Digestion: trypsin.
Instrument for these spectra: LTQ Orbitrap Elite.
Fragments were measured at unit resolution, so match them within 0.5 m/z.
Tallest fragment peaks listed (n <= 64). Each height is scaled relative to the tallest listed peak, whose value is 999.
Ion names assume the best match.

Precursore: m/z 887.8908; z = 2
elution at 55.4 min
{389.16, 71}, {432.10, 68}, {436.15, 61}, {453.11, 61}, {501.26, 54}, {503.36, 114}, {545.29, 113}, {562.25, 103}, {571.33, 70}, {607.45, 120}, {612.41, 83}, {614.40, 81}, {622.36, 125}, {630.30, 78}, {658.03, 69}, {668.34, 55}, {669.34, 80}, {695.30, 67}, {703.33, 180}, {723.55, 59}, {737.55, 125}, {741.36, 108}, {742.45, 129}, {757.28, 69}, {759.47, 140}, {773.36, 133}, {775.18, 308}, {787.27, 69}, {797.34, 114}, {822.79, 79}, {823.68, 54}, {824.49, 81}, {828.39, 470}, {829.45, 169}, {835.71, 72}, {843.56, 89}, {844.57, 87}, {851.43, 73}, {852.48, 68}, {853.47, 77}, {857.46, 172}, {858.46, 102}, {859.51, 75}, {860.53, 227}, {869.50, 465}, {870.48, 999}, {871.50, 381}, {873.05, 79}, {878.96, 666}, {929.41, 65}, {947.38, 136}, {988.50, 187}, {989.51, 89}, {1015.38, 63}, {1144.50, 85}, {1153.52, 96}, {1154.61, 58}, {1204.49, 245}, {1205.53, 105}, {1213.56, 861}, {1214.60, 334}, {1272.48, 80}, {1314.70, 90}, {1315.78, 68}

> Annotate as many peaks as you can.
y3 at 432.10 | y4 at 545.29 | y7 at 828.39 | y8 at 988.50 | y11 at 1213.56 | y11++ at 607.45 | y12 at 1314.70 | y12++ at 658.03 | y14++ at 773.36 | b5 at 562.25 | b8 at 787.27 | b9 at 947.38 | b9-H2O at 929.41 | prec-H2O++ at 878.96 | y7 13C at 829.45 | y8 13C at 989.51 | y11 13C at 1214.60 | y12 13C at 1315.78

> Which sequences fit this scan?
QTAC[Carbamidomethyl]TPGAC[Carbamidomethyl]PGELC[Carbamidomethyl]PR
Confidence: firm
Alternative assignments: -

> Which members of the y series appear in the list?
y3, y4, y7, y8, y11, y12 and y14.

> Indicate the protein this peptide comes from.
Laminin subunit beta-3 (LAMB3, A0A8I3MTX6), residues 793 to 808.

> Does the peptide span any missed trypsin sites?
Count: 0.